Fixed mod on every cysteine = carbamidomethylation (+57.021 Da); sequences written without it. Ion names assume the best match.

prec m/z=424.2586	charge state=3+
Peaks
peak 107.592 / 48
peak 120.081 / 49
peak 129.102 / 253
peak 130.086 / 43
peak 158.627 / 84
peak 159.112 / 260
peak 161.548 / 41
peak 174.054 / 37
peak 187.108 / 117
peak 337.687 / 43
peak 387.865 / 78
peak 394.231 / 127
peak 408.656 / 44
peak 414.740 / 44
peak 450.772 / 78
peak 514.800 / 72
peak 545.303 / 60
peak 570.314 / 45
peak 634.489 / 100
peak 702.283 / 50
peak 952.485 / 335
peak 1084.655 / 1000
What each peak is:
a2	159.112
b2	187.108
y7++	337.687
y8++	394.231
y9++	450.772
y11	1084.655
Matches: {"SVALILAGGRGTR": "very likely"}
PTMs: none | Monoisotopic mass: 1269.7517 Da | Error: +1.8 ppm | Matched intensity: 54% | Cleavages seen: 4 of 12 | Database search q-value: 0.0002 | Protein match: Glucose-1-phosphate adenylyltransferase (glgC, P0A6V3) | Protein positions: 20-32 | Protein's organism: Escherichia coli | Measured neutral mass: 1269.754 Da

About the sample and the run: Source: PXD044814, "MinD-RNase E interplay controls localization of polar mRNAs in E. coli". This sample is of Escherichia coli origin. The sample: strain: chi1488 (minicell-producing); material: minicells (cell poles); extract: anti-GFP pull-down of MS2-GFP-bound RNA, on-bead tryptic digest. Protease used: trypsin. The instrument was Q Exactive Plus. Fragment m/z values are singly charged equivalents where a charge could be assigned, and as recorded otherwise.